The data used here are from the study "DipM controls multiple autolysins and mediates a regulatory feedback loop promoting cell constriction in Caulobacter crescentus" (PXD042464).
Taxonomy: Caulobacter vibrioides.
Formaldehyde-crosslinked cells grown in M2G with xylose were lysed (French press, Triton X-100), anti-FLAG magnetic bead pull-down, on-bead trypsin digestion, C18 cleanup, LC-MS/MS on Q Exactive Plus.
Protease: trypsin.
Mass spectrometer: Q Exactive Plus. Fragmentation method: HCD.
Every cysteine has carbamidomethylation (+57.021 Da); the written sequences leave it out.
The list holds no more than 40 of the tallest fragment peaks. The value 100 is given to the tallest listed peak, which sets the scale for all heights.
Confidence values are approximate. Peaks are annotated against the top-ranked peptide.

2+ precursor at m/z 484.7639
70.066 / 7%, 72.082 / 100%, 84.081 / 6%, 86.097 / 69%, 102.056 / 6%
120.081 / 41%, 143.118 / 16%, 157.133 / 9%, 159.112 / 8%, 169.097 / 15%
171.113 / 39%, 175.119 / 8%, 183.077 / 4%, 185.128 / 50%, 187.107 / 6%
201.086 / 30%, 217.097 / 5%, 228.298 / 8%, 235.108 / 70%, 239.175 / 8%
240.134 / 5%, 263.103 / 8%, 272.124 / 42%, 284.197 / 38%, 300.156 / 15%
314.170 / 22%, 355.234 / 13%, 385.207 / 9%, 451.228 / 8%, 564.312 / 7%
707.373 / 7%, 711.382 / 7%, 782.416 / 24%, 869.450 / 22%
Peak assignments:
m/z 175.119: y1 +R
m/z 451.228: y3 +FE
m/z 564.312: y4 +L
m/z 711.382: y5 +F
m/z 782.416: y6 +A
m/z 869.450: y7 +S
m/z 187.107: b2 +VS
m/z 169.097: b2-H2O
m/z 240.134: b3-H2O
m/z 159.112: a2
m/z 72.082: imm(V)
m/z 86.097: imm(L/I)
m/z 102.056: imm(E)
m/z 120.081: imm(F)
Possible identities:
#1 VSAFLFER (99%)
PTMs: none; Intensity explained: 45%; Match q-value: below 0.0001; Measured neutral mass: 967.513 Da